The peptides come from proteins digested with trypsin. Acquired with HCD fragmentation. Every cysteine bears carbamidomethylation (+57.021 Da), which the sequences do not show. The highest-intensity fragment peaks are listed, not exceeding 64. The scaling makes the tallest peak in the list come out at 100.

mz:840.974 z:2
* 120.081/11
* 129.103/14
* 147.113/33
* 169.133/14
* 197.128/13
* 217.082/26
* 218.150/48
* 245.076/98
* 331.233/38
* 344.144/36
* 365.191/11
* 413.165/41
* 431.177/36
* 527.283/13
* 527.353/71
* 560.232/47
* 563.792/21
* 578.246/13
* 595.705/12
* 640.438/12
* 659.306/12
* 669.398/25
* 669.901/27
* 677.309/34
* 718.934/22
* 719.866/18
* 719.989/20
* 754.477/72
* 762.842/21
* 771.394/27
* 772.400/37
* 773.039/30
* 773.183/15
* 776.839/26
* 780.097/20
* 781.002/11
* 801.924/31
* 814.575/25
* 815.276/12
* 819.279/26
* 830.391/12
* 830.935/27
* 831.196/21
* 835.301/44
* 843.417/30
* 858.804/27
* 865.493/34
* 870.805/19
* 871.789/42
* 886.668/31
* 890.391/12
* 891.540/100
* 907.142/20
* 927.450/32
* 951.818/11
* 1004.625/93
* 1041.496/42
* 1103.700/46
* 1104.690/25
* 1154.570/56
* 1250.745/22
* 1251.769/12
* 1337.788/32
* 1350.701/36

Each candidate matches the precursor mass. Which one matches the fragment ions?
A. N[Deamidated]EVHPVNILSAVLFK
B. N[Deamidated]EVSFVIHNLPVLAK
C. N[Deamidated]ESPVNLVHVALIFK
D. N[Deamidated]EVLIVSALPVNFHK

Choose B, N[Deamidated]EVSFVIHNLPVLAK. The b and y ions that match come to 9 for A, 22 for B, 3 for C and 6 for D.

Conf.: almost certain, 99%
Marked peaks: 147.113 [y1 +K], 218.150 [y2 +A], 331.233 [y3 +L], 527.353 [y5 +PV], 640.438 [y6 +L], 754.477 [y7 +N], 891.540 [y8 +H], 1004.625 [y9 +I], 1103.700 [y10 +V], 1250.745 [y11 +F], 1337.788 [y12 +S], 669.398 [y12^2], 718.934 [y13^2 +V], 245.076 [b2 +N[Deamidated]E], 344.144 [b3 +V], 431.177 [b4 +S], 578.246 [b5 +F], 677.309 [b6 +V], 927.450 [b8 +IH], 1041.496 [b9 +N], 1154.570 [b10 +L], 1350.701 [b12 +PV], 129.103 [y1-H2O], 413.165 [b4-H2O], 560.232 [b5-H2O], 659.306 [b6-H2O], 217.082 [a2], 169.133 [internal-PV-CO], 197.128 [internal-PV], 365.191 [internal-IHN], 120.081 [imm(F)], 669.901 [y12^2 M+1]